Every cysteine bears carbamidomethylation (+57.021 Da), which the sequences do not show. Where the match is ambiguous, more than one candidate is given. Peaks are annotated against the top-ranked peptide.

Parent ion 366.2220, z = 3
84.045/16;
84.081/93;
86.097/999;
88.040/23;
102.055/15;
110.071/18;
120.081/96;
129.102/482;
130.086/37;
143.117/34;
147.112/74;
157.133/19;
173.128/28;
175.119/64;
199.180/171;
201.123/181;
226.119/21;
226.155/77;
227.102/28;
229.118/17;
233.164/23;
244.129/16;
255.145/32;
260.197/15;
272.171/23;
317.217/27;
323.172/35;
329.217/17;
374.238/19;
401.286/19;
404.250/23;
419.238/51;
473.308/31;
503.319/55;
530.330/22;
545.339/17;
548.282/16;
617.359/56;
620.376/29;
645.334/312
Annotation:
| m/z | ion |
|---|---|
| 84.045 | immonium E-H2O |
| 84.081 | immonium K-NH3 |
| 86.097 | immonium L/I |
| 102.055 | immonium E |
| 120.081 | immonium F |
| 175.119 | y1 |
| 199.180 | a2 |
| 226.155 | int. PK |
| 227.102 | int. PE |
| 255.145 | y2-NH3 |
| 272.171 | y2 |
| 323.172 | y5++ |
| 419.238 | y3 |
| 548.282 | y4 |
| 645.334 | y5 |
Top hit: IIPKPEFPR [0.99]
Modified residues: none
Molecular formula: C53H85N13O12
Cleavages seen: 5 of 8
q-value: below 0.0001
From protein: Large ribosomal subunit protein uL24m (MRPL24, Q96A35)
Precursor neutral mass: 1095.644 Da
Residues the ladder does not order: I1-K4

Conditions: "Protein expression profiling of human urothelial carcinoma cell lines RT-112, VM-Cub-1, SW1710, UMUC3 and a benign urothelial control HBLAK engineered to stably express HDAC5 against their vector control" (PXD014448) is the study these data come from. The sample analysed here came from Homo sapiens. Recorded for this sample: strain: VM-CUB-1; material: cultured cells; genotype: HDAC5 overexpression (lentiviral); health: urothelial carcinoma; medium: DMEM GlutaMAX with 10% fetal calf serum. enzyme=trypsin. Recorded with HCD fragmentation (instrument: Q Exactive).